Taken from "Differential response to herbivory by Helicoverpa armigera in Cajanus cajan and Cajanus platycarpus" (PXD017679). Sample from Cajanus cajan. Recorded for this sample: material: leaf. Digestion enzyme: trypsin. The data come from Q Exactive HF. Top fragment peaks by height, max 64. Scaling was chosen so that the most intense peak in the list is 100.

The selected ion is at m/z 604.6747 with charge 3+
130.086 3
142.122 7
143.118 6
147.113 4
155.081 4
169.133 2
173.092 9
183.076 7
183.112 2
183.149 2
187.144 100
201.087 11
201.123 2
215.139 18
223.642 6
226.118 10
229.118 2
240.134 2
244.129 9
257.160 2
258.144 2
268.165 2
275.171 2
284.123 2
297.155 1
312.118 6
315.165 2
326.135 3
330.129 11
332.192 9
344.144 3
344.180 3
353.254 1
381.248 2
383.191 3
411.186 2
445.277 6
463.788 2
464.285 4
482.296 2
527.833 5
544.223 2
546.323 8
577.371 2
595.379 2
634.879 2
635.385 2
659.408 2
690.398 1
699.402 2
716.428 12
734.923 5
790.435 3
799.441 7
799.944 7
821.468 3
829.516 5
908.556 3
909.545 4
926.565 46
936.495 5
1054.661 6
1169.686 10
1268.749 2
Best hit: TIEAEVDKPLGLTLGQK, probability 0.99
PTMs: none | Molecular formula: C80H138N20O27 | Source protein: Rubredoxin-like domain-containing protein (KK1_025421, A0A151SD52) | Species: Cajanus cajan | Neutral mass: 1811.002 Da | Residues whose order the peaks leave open: T1-I2
Peaks accounted for: a2 at 187.144, y9 at 926.565, b2 at 215.139, y7 at 716.428, EA internal at 201.087, EAE internal at 330.129, y11 at 1169.686, DK internal at 244.129, y3 at 332.192, EA-CO internal at 173.092, y5 at 546.323, y15(2+) M+1 at 799.944, EA-H2O internal at 183.076, y15(2+) at 799.441, y4 at 445.277, EAE-H2O internal at 312.118, y10 at 1054.661, y10(2+) at 527.833, y8 at 829.516, y14(2+) at 734.923, y1 at 147.113, y9-NH3 at 909.545, EVD-H2O internal at 326.135, y15-H2O(2+) at 790.435, y9-H2O at 908.556, EVD internal at 344.144, b3 at 344.180, y1-NH3 at 130.086, y2-H2O at 257.160, y2-NH3 at 258.144, y12(2+) M+1 at 635.385, y12 at 1268.749, y12(2+) at 634.879, y3-NH3 at 315.165, PLGL internal at 381.248, y13(2+) at 699.402, PLG internal at 268.165, PLGLTL internal at 595.379, EV-CO internal at 201.123, y6 at 659.408, y2 at 275.171, y9(2+) at 463.788, PLGLT internal at 482.296, EV internal at 229.118, y13-H2O(2+) at 690.398